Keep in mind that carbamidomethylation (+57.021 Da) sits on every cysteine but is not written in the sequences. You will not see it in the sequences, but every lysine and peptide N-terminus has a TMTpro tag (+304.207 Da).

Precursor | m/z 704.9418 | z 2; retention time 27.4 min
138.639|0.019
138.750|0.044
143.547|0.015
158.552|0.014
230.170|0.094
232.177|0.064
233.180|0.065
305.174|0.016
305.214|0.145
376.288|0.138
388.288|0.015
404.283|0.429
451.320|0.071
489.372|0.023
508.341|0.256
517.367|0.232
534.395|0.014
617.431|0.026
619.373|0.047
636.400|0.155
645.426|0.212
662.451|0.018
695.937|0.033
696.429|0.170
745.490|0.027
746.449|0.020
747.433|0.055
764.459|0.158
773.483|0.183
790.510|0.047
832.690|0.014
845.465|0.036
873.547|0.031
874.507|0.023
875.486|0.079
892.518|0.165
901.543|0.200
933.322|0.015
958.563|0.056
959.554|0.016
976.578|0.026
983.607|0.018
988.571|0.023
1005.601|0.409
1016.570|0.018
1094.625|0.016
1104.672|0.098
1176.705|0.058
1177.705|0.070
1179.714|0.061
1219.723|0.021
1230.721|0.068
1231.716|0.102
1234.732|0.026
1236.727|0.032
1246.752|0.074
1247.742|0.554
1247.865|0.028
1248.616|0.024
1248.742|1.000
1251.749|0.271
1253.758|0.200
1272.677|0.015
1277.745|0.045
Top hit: VLQQQGK
Assignment confidence: very high, 99%
Modifications: only the fixed ones; Monoisotopic mass: 1407.8695 Da; Error: -0.3 ppm; Intensity explained: 50%; Backbone bonds with an ion: 6 of 6; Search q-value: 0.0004; Species: Mus musculus; Termini: one end was not made by the enzyme
Annotated peaks:
b1 404.283
y6 1005.601
y2 508.341
b2 517.367
b3 645.426
b5 901.543
b4 773.483
p-NH3(2+) 696.429
y5 892.518
y4 764.459
y3 636.400
whole tag 305.214
a1 376.288
y5-NH3 875.486
y1 451.320
b6 958.563
y4-NH3 747.433
y3-NH3 619.373
p-H2O(2+) 695.937
a5 873.547
a4 745.490
a3 617.431
y6-NH3 988.571
a2 489.372
y4-H2O 746.449

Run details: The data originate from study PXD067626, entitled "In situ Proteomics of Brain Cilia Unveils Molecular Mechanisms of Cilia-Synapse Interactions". Species: Mus musculus. Recorded for this sample: extract: streptavidin-enriched biotinylated proteins; fraction: fraction 9. Peptides were produced with trypsin as the protease. Frag. method: HCD.